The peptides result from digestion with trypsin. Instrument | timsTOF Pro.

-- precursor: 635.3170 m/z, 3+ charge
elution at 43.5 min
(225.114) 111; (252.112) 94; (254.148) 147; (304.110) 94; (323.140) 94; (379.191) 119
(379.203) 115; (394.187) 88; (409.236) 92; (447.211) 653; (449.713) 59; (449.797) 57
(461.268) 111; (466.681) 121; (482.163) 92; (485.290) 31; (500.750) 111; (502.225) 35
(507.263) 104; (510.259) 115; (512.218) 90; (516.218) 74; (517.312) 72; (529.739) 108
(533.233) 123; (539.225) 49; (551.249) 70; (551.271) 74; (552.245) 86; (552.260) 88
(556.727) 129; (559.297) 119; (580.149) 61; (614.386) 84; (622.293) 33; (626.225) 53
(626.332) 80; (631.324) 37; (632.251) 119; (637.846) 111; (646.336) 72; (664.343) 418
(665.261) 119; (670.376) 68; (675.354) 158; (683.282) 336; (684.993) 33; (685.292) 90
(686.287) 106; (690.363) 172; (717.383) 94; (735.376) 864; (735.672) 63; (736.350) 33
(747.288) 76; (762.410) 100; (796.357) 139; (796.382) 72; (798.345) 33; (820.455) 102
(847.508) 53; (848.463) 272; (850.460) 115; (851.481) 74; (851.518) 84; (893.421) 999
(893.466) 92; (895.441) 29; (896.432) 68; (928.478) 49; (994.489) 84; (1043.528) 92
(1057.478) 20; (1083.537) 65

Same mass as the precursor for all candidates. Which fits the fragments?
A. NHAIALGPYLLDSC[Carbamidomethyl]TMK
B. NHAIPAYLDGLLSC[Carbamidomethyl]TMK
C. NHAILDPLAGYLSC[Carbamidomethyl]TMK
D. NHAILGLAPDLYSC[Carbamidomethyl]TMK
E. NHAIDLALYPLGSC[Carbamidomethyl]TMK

The answer is NHAIDLALYPLGSC[Carbamidomethyl]TMK, option E.

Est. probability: 99%
Annotated peaks:
252.112  b2
323.140  b3
379.203  y3
447.211  y8^2
539.225  y4
551.249  b5
631.324  b12-NH3^2
646.336  b6-H2O
664.343  b6
683.282  y6
735.376  b7
796.382  y7
848.463  b8
893.421  y8
895.441  y16^2
994.489  b9-NH3